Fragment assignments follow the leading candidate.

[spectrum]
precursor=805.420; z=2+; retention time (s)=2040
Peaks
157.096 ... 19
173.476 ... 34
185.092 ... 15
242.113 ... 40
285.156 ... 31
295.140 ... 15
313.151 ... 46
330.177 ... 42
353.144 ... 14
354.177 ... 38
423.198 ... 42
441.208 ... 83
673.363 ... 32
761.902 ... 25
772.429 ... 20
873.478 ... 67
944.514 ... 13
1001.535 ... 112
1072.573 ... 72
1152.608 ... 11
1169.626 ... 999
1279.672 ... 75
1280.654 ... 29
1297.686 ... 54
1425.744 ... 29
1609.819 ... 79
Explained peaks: y_5+ = 673.363 | y_6+ +V = 772.429 | y_7+ +T = 873.478 | y_8+ +A = 944.514 | y_9+ +G = 1001.535 | y_10+ +A = 1072.573 | y_11+ +P = 1169.626 | y_12+ +Q = 1297.686 | y_14+ +GA = 1425.744 | y_15++ +P = 761.902 | b_2+ +SP = 185.092 | b_3+ +G = 242.113 | b_4+ +A = 313.151 | b_5+ +Q = 441.208 | y_11-NH3+ = 1152.608 | y_12-H2O+ = 1279.672 | y_12-NH3+ = 1280.654 | b_4-H2O+ = 295.140 | b_5-H2O+ = 423.198 | a_2+ = 157.096 | a_4+ = 285.156 | p+ = 1609.819 | PGAQ internal = 354.177
Shortlist:
  SPGAQPAGATVQEQLR - 99%
PTMs: none
Elemental formula: C67H112N22O24
Calculated mass: 1608.8220 Da
Explained intensity: 96%
Backbone bonds with an ion: 11 of 15
Observed mass: 1608.825 Da
Order taken from the database: Q12-R16

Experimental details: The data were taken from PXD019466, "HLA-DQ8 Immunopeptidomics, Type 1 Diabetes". The sample was taken from Homo sapiens. Peptides presented by HLA-DQ8 were immunopurified from one EBV-transformed B lymphoblastoid cell line to identify linear, spliced and modified peptides. The design is a single sample split into HPLC fractions, with no comparison between conditions. Which protease was used? None; the peptides were measured undigested. Mass spectrometer used: Orbitrap Fusion.